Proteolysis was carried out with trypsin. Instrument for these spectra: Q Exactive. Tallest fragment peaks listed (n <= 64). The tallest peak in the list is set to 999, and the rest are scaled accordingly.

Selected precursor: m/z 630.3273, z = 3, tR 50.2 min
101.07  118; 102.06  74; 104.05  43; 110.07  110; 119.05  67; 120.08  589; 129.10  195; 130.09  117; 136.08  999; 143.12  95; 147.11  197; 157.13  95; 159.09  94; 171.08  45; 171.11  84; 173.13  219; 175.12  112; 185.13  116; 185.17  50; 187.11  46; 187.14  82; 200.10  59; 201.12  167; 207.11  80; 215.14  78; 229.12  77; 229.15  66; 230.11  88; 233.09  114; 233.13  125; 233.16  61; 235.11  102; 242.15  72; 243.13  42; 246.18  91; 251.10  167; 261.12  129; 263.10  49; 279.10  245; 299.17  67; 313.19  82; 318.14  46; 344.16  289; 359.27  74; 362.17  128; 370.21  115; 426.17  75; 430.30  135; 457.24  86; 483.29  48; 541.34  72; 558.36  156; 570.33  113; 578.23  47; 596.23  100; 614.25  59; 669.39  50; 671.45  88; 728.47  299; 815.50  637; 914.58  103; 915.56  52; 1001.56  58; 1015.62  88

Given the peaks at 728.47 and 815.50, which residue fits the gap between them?
The separation is 87.03, consistent with serine (S) at residue mass 87.03.

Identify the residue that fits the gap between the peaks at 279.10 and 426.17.
The spacing of 147.07 matches phenylalanine (F), whose residue mass is 147.07.

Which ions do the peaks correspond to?
Imm-Y = 136.08, y8 = 815.50, Imm-F = 120.08, y7 = 728.47, int(TPY-H2O) = 344.16, b2 = 279.10, int(TV-CO) = 173.13, y1 = 147.11, y1-H2O = 129.10, int(TV) = 201.12, a2 = 251.10, y5 = 558.36, y4 = 430.30, int(PY) = 261.12, int(TPY) = 362.17, int(PY-CO) = 233.13, Imm-Q = 101.07, y1-NH3 = 130.09, int(AL) = 185.13, int(GIQA) = 370.21, int(FS) = 235.11, b5-H2O = 596.23, int(GI-CO) = 143.12, int(AL-CO) = 157.13, y2 = 246.18, y10 = 1015.62, y6 = 671.45, int(GI) = 171.11, int(IQA) = 313.19, int(FS-CO) = 207.11, b3 = 426.17, y3 = 359.27, int(IQ) = 242.15, y5-NH3 = 541.34, int(GIQ) = 299.17, y2-NH3 = 229.15, b5 = 614.25, int(QA) = 200.10, int(DF) = 263.10, int(VS) = 187.11

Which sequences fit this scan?
YDFSTPYTVSGIQALVK (99%)

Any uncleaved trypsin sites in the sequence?
There are none.

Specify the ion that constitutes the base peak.
Peak m/z 136.08 -> Imm-Y: the immonium ion of tyrosine.

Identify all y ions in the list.
y1, y2, y3, y4, y5, y6, y7, y8 and y10.

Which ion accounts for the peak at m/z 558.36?
You are looking at y5 at m/z 558.36, which corresponds to the last 5 residues (QALVK), charge 1+.